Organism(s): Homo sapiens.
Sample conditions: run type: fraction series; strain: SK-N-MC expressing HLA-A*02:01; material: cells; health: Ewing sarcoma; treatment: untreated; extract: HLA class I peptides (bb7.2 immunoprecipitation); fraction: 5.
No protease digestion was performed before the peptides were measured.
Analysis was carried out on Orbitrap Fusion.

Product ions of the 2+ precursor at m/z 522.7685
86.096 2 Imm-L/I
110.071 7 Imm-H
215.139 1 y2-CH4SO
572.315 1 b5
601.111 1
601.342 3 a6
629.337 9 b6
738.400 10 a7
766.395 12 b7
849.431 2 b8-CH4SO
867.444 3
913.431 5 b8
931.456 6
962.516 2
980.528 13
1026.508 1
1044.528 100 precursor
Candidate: RLSQSGHM[Oxidation]L (confidence 0.99)
Calculated mass: 1043.5182 Da
Mass error: +4.0 ppm
Intensity explained: 85%
Measured neutral mass: 1043.522 Da
Order taken from the database: R1-S5